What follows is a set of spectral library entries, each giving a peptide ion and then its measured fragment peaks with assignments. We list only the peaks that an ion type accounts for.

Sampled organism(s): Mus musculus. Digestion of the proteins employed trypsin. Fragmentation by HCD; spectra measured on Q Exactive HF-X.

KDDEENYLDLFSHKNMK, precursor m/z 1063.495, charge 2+
147.113	7.5 (y1)
225.099	3.5 (int SH)
226.119	7.1 (b2-H2O)
244.130	9.1 (b2)
278.153	10.5 (y2)
341.146	5.2 (b3-H2O)
353.194	4.4 (int SHK)
359.156	25.4 (b3)
375.170	9.7 (y3-NH3)
392.196	58.6 (y3)
470.188	8.3 (b4-H2O)
488.203	10.8 (b4)
502.281	4.8 (y4-H2O)
520.291	37.8 (y4)
617.240	22.5 (b5)
657.350	25.3 (y5)
714.254	10.5 (b6-NH3)
731.284	11.7 (b6)
744.381	43.2 (y6)
867.902	18.0 (b14²⁺)
891.450	29.3 (y7)
894.342	22.7 (b7)
990.441	36.2 (b16²⁺)
999.450	35.1 (y16²⁺)
1054.988	100.0 (prec-NH3²⁺)
1102.539	6.7 (y9-NH3)
1119.563	42.2 (y9)
1122.458	45.9 (b9)
1232.645	34.4 (y10)
1235.543	15.6 (b10)
1365.590	4.6 (b11-NH3)
1382.614	16.4 (b11)
1395.710	17.4 (y11)
1469.647	8.0 (b12)
1509.755	19.5 (y12)
1588.693	3.9 (b13-H2O)
1589.676	4.0 (b13-NH3)
1606.701	14.4 (b13)
1638.785	10.5 (y13)
1734.796	16.7 (b14)
1882.865	3.1 (y15)
1997.875	4.1 (y16)
How sure: 99%